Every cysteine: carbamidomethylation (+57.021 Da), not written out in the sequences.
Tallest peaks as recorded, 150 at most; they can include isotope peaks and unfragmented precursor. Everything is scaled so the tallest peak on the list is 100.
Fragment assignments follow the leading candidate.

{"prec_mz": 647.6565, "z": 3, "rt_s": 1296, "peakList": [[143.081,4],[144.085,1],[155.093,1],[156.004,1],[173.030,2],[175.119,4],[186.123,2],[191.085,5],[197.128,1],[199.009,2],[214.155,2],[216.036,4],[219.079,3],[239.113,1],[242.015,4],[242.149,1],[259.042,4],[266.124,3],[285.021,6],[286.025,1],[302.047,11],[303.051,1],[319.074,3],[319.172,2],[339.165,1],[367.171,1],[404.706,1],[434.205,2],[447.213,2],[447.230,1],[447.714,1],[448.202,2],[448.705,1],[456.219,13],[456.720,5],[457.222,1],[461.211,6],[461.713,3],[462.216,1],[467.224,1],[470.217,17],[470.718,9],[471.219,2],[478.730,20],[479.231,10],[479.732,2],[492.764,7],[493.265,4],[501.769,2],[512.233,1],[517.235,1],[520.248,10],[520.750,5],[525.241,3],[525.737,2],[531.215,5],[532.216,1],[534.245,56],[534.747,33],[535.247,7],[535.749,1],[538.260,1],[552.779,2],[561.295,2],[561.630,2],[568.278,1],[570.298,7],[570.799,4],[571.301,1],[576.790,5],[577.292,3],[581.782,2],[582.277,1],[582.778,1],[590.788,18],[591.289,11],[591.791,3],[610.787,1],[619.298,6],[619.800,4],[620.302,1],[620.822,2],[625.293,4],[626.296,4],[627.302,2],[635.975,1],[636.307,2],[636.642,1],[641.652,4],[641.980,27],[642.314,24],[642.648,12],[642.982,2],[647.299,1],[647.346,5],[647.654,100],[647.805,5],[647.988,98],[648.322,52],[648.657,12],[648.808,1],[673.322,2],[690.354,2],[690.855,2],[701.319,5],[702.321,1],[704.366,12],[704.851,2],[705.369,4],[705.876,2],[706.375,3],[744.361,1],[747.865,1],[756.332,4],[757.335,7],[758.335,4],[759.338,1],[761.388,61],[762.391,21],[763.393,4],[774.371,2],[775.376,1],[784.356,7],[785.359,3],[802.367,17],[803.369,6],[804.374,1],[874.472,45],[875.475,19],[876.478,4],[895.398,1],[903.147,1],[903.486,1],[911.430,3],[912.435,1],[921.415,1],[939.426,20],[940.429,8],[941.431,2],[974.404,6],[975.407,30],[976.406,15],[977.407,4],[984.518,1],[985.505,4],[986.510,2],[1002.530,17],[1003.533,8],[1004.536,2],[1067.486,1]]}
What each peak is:
175.119: y1
319.172: y3
447.230: y4
704.366: y7
761.388: y8
874.472: y9
1002.530: y10
501.769: y10 2+
570.298: y11 2+
620.822: y12 2+
531.215: b5
701.319: b7
802.367: b8
939.426: b9
470.217: b9 2+
1067.486: b10
534.245: b10 2+
590.788: b11 2+
619.298: b12 2+
747.865: b15 2+
517.235: y5-NH3
744.361: y8-NH3
984.518: y10-H2O
985.505: y10-NH3
492.764: y10-H2O 2+
561.295: y11-H2O 2+
784.356: b8-H2O
921.415: b9-H2O
461.211: b9-H2O 2+
525.241: b10-H2O 2+
581.782: b11-H2O 2+
582.277: b11-NH3 2+
610.787: b12-NH3 2+
673.322: a7
774.371: a8
911.430: a9
641.652: precursor-H2O 3+
641.980: precursor-NH3 3+
647.654: precursor 3+
214.155: int QL-CO
239.113: int TH
242.149: int QL
266.124: int HQ
367.171: int THQ
461.713: b9-H2O 2+ 13C
462.216: b9-H2O 2+ 13C2
470.718: b9 2+ 13C
471.219: b9 2+ 13C2
493.265: y10-H2O 2+ 13C
532.216: b5 13C
534.747: b10 2+ 13C
535.247: b10 2+ 13C2
535.749: b10 2+ 13C3
570.799: y11 2+ 13C
571.301: y11 2+ 13C2
582.778: b11-NH3 2+ 13C
591.289: b11 2+ 13C
591.791: b11 2+ 13C2
619.800: b12 2+ 13C
620.302: b12 2+ 13C2
642.314: precursor-NH3 3+ 13C
642.648: precursor-NH3 3+ 13C2
642.982: precursor-NH3 3+ 13C3
647.988: precursor 3+ 13C
648.322: precursor 3+ 13C2
648.657: precursor 3+ 13C3
702.321: b7 13C
705.369: y7 13C
706.375: y7 13C2
762.391: y8 13C
763.393: y8 13C2
775.376: a8 13C
785.359: b8-H2O 13C
803.369: b8 13C
804.374: b8 13C2
875.475: y9 13C
876.478: y9 13C2
912.435: a9 13C
940.429: b9 13C
941.431: b9 13C2
986.510: y10-NH3 13C
1003.533: y10 13C
1004.536: y10 13C2
Top candidate: SGDRN[Deamidated]GLTHQLGGLSQGSR
Assignment confidence: 0.99
Chemical formula: C77H129N29O30
Mass error: +0.9 ppm
Share of listed intensity explained: 77%
Cleavages seen: 10 of 18
Observed mass: 1939.948 Da

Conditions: The sample comes from Homo sapiens. Recorded for this sample: strain: HEK293T; material: cells. Digestion was done with trypsin. MS/MS fragmentation: HCD.